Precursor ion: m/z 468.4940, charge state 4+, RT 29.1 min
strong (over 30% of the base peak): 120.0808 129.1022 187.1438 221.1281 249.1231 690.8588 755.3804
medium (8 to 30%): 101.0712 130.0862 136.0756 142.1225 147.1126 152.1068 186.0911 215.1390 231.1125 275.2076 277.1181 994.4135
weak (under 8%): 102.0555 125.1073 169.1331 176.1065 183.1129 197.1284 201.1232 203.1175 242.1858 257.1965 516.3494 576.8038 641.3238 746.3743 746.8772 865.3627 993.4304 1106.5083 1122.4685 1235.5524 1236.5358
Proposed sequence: LTFEVERDYSDQIKK
Assignment confidence: firm, 99%
Bonds covered: 8 of 14
From protein: Protein Z-dependent protease inhibitor (serpina10b, A0A1S3SPJ9)
Residues: 128-142
Organism: Salmo salar
Peaks accounted for: [(101.0712, "Q immonium"), (102.0555, "E immonium"), (120.0808, "F immonium"), (129.1022, "y1-H2O"), (130.0862, "y1-NH3"), (136.0756, "Y immonium"), (147.1126, "y1"), (187.1438, "a2"), (197.1284, "b2-H2O"), (215.1390, "b2"), (221.1281, "internal TF-CO"), (231.1125, "internal TF-H2O"), (242.1858, "internal IK"), (249.1231, "internal TF"), (257.1965, "y2-H2O"), (275.2076, "y2"), (277.1181, "internal FE"), (516.3494, "y4"), (576.8038, "y9++"), (641.3238, "y10++"), (690.8588, "y11++"), (746.3743, "y12-H2O++"), (746.8772, "y12-H2O++ isotope"), (755.3804, "y12++")]

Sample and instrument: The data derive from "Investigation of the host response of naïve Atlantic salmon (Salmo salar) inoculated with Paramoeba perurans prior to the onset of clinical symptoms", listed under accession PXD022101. The origin of the sample is Salmo salar. Sample details: material: blood serum. Peptides were produced with trypsin as the protease. For these measurements the instrument was Q Exactive and fragmentation was done by HCD.